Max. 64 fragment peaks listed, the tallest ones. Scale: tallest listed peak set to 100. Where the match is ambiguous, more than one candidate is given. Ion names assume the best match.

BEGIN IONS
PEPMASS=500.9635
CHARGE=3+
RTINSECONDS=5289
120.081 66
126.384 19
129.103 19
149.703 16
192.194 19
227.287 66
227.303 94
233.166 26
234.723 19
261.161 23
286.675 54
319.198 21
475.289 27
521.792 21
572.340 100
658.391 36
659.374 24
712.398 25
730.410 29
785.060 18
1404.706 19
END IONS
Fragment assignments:
  319.198 y3 +TAK
  475.289 y5 +GV
  572.340 y6 +P
  286.675 y6(2+)
  659.374 y7 +S
  730.410 y8 +A
  261.161 b2 +FL
  658.391 b6
  129.103 y1-H2O
  712.398 y8-H2O
  233.166 a2
  120.081 immonium F
Best candidate: FLLQGVIASPGVTAK, 99%
Molecular formula: C70H117N17O19
Precursor mass error: -1.7 ppm
Explained intensity: 61%
Backbone bonds with an ion: 7 of 14
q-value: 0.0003
Order not fixed by the main ion series: F1-L2, L3-V6, G11-V12, T13-K15

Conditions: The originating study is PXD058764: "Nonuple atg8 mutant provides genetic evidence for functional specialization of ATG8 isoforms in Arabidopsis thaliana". organism=Arabidopsis thaliana. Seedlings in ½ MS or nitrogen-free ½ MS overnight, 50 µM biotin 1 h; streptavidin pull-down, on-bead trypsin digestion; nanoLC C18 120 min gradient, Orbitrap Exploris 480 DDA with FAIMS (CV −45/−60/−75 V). The sample: strain: Col-0; material: seedlings, 7-day-old; extract: streptavidin pull-down of biotinylated proteins, on-bead trypsin digest. The peptides come from proteins digested with trypsin. The instrument was Orbitrap Exploris 480, and the fragmentation method was HCD.